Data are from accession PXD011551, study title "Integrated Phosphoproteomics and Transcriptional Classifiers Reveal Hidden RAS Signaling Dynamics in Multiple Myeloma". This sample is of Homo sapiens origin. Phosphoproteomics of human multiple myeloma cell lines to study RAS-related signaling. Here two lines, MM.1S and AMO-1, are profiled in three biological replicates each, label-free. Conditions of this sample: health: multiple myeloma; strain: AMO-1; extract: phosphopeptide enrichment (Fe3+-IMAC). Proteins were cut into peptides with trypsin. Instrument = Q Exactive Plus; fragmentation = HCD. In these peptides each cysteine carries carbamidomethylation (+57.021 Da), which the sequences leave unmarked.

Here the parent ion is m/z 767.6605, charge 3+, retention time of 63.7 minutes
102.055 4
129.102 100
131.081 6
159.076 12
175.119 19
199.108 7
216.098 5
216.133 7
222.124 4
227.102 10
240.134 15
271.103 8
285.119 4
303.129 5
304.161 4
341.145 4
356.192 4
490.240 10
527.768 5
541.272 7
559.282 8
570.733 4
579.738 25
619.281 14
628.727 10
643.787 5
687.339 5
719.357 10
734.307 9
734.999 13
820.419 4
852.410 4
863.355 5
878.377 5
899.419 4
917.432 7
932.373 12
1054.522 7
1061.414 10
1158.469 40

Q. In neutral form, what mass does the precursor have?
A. A neutral mass of 2299.960 Da follows from (m/z − 1.00728) × 3.

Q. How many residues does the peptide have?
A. It contains 19 residues.

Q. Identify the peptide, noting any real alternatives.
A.
#1 TGGSKQQTEKPES[+79.9663]EDEWER [0.99]

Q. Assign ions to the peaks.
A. 175.119 y1 | 304.161 y2 | 490.240 y3 | 619.281 y4 | 734.307 y5 | 863.355 y6 | 628.727 y9++ | 159.076 b2 | 216.098 b3 | 303.129 b4 | 559.282 b6 | 687.339 b7 | 917.432 b9 | 932.373 y7-H3PO4 | 1061.414 y8-H3PO4 | 1158.469 y9-H3PO4 | 579.738 y9-H3PO4++ | 643.787 y10-H3PO4++ | 285.119 b4-H2O | 541.272 b6-H2O | 899.419 b9-H2O | 131.081 a2 | 734.999 parent-H3PO4+++ | 199.108 int PE-CO | 216.133 int SK | 227.102 int PE | 102.055 imm(E)

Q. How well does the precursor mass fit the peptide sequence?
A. Calculation gives m/z 767.6604, hence an error of +0.1 ppm.

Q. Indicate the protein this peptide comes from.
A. Pre-mRNA-splicing factor ATP-dependent RNA helicase DHX16 (DHX16, O60231), residues 148 to 166.

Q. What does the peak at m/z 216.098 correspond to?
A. The annotation at m/z 216.098 is b3, which stands for the first 3 residues (TGG), charge 1+.

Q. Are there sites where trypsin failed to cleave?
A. 1 altogether: after K5.